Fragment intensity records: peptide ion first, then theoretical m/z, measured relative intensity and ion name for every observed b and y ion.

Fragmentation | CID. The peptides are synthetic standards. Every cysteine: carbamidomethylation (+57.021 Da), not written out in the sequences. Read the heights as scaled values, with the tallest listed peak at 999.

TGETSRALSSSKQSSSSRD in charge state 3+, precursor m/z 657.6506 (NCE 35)
276.125 5 y5²⁺
288.119 35 b3
290.146 10 y2
352.172 4 b7²⁺
377.178 64 y3
383.670 27 y7²⁺
389.167 14 b4
447.717 106 y8²⁺
452.230 23 b9²⁺
464.210 136 y4
476.199 14 b5
491.233 66 y9²⁺
495.746 9 b10²⁺
534.749 117 y10²⁺
539.262 26 b11²⁺
551.242 352 y5
578.265 139 y11²⁺
603.310 132 b12²⁺
632.300 100 b6
634.807 50 y12²⁺
638.274 999 y6
667.339 285 b13²⁺
670.326 35 y13²⁺
703.337 97 b7
710.855 107 b14²⁺
748.377 163 y14²⁺
754.371 24 b15²⁺
766.333 942 y7
791.893 102 y15²⁺
797.887 8 b16²⁺
816.421 303 b8
841.403 16 b17²⁺
842.416 250 y16²⁺
894.428 102 y8
903.453 189 b9
906.938 139 y17²⁺
919.454 118 b18²⁺
935.448 129 y18²⁺
981.460 69 y9
990.485 182 b10
1068.492 22 y10
1077.517 350 b11
1155.524 34 y11
1205.612 197 b12
1268.608 2 y12
1333.671 1 b13

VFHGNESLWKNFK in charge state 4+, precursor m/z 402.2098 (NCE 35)
147.113 4 y1
192.605 2 b3²⁺
204.616 1 y3²⁺
221.116 2 b4²⁺
241.471 2 y5³⁺
247.144 1 b2
268.663 3 y4²⁺
278.137 3 b5²⁺
279.166 1 y6³⁺
294.181 1 y2
308.176 1 y7³⁺
342.659 6 b6²⁺
351.191 1 y8³⁺
361.703 20 y5²⁺
384.203 20 b3
386.175 11 b7²⁺
389.205 3 y9³⁺
408.212 9 y10³⁺
408.224 9 y3
418.245 18 y6²⁺
438.219 1 b11³⁺
441.224 1 b4
442.717 3 b8²⁺
453.898 71 y11³⁺
461.761 63 y7²⁺
487.242 2 b12³⁺
502.921 999 y12³⁺
526.282 19 y8²⁺
535.756 1 b9²⁺
536.319 12 y4
555.267 5 b5
583.304 5 y9²⁺
599.804 2 b10²⁺
611.814 74 y10²⁺
656.825 3 b11²⁺
680.344 6 y11²⁺
684.310 2 b6
722.398 8 y5
730.359 1 b12²⁺
771.342 2 b7
835.482 1 y6
884.426 3 b8
922.515 1 y7
1051.557 1 y8
1070.505 1 b9

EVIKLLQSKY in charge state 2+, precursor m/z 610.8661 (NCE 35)
182.081 152 y1
229.118 81 b2
292.194 7 b5²⁺
310.176 59 y2
342.202 37 b3
376.221 2 y6²⁺
397.208 96 y3
440.269 74 y7²⁺
456.282 25 b8²⁺
470.297 38 b4
496.811 129 y8²⁺
520.329 999 b9²⁺
525.267 63 y4
546.345 68 y9²⁺
583.381 165 b5
638.351 136 y5
696.465 92 b6
751.435 141 y6
824.524 133 b7
879.530 98 y7
911.556 90 b8
992.614 65 y8
1039.651 308 b9
1091.682 7 y9

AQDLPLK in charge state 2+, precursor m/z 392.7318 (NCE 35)
147.113 22 y1
200.103 278 b2
235.670 1 y4²⁺
260.197 8 y2
293.184 4 y5²⁺
315.130 66 b3
357.213 251 y6²⁺
357.250 251 y3
428.214 56 b4
470.334 78 y4
525.267 7 b5
585.361 999 y5
638.351 42 b6
713.419 13 y6

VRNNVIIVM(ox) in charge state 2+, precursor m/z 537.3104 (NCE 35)
166.053 687 y1
256.177 36 b2
265.122 901 y2
292.169 4 b5²⁺
370.220 53 b3
378.206 470 y3
405.253 127 b7²⁺
454.787 358 b8²⁺
484.263 208 b4
487.776 127 y8²⁺
491.290 364 y4
583.331 340 b5
590.358 69 y5
696.415 602 b6
704.401 36 y6
809.499 999 b7
818.444 19 y7
908.568 960 b8
974.545 1 y8

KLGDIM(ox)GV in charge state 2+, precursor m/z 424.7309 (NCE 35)
175.108 445 y2
242.186 146 b2
299.208 52 b3
322.143 247 y3
337.681 105 b6²⁺
366.191 149 b7²⁺
414.235 158 b4
435.227 111 y4
527.319 280 b5
550.254 54 y5
607.276 262 y6
674.354 999 b6
720.360 17 y7
731.376 283 b7

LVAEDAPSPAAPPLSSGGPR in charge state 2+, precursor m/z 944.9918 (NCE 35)
272.172 3 y2
284.197 4 b3
329.193 5 y3
386.215 12 y4
413.239 7 b4
469.756 2 y10²⁺
473.247 24 y5
505.275 1 y11²⁺
528.266 20 b5
560.279 47 y6
597.317 10 y13²⁺
599.304 106 b6
645.844 38 y14²⁺
673.363 3 y7
681.362 32 y15²⁺
696.356 11 b7
738.876 19 y16²⁺
770.416 34 y8
783.388 75 b8
803.397 21 y17²⁺
838.916 58 y18²⁺
867.468 999 y9
880.441 7 b9
888.450 4 y19²⁺
938.505 86 y10
951.478 13 b10
1009.543 14 y11
1022.515 480 b11
1106.595 285 y12
1119.568 12 b12
1193.627 39 y13
1216.621 2 b13
1290.680 601 y14
1329.705 28 b14
1361.717 52 y15
1416.737 13 b15
1476.744 26 y16
1503.769 9 b16
1560.790 6 b17
1605.787 2 y17
1617.812 8 b18
1676.824 3 y18
1714.865 1 b19

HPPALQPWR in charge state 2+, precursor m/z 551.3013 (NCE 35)
175.119 2 y1
202.108 1 b4²⁺
235.119 61 b2
332.172 1 b3
361.198 1 y2
371.206 1 b7²⁺
403.209 1 b4
434.245 23 y7²⁺
458.251 10 y3
464.245 1 b8²⁺
482.772 999 y8²⁺
516.293 3 b5
586.310 5 y4
644.352 7 b6
699.394 5 y5
741.404 1 b7
770.431 24 y6
867.484 124 y7
927.484 4 b8
964.536 38 y8

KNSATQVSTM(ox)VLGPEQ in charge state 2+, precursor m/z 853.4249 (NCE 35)
243.145 4 b2
276.119 8 y2
330.177 5 b3
373.172 242 y3
401.214 23 b4
430.193 636 y4
459.238 3 b9²⁺
502.262 42 b5
543.277 325 y5
582.290 10 b11²⁺
630.321 108 b6
642.346 150 y6
667.343 25 b13²⁺
715.869 20 b14²⁺
729.389 673 b7
780.390 334 b15²⁺
789.381 133 y7
816.421 122 b8
890.429 78 y8
917.469 91 b9
977.461 448 y9
1064.504 125 b10
1076.529 131 y10
1163.573 413 b11
1204.588 64 y11
1276.657 999 b12
1305.635 54 y12
1333.678 360 b13
1376.673 7 y13
1430.731 6 b14
1463.705 16 y14
1559.773 29 b15
1577.748 3 y15